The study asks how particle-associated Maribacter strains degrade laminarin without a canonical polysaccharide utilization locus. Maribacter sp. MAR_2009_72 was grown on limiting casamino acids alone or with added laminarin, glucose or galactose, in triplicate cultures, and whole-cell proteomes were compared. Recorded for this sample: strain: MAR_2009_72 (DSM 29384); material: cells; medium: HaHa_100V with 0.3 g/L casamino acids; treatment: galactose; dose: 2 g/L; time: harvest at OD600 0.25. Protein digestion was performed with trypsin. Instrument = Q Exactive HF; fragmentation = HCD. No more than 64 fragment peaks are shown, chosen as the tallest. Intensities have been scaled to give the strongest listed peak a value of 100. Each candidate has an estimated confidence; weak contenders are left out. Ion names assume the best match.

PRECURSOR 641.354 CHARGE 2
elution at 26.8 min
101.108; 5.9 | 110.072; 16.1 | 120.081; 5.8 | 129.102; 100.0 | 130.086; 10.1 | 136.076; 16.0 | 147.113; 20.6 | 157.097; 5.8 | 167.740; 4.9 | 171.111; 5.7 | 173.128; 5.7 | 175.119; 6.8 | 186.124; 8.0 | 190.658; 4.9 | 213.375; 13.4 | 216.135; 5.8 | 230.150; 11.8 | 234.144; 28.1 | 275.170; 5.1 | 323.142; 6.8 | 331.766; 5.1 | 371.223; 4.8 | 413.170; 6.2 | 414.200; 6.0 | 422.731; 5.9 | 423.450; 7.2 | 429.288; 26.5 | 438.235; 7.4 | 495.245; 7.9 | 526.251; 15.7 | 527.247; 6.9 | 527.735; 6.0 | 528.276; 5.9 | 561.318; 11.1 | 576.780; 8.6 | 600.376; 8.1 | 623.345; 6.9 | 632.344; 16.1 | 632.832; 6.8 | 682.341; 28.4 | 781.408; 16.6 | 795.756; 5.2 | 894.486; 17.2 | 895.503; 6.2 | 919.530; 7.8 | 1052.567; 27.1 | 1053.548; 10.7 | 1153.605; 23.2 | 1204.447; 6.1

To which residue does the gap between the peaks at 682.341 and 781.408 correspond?
The peaks are 99.067 apart, matching valine (V) with residue mass 99.068.

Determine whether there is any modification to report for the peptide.
No, there is none to report.

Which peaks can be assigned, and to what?
y1 +K (147.113); y2 +S (234.144); y4 +YE (526.251); y6 +GV (682.341); y7 +V (781.408); y8 +L (894.486); y10 +SA (1052.567); y11 +T (1153.605); b2 +KT (230.150); b6 (600.376); b9 +GVY (919.530); y1-H2O (129.102); y1-NH3 (130.086); y2-H2O (216.135); a1 (101.108); precursor-H2O++ (632.344); precursor-NH3++ (632.832); int(VG) (157.097); immonium Y (136.076)

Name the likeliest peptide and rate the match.
#1 KTSALVGVYESK	0.99

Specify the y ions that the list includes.
y1, y2, y4, y6, y7, y8, y10 and y11.

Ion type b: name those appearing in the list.
b2, b6 and b9.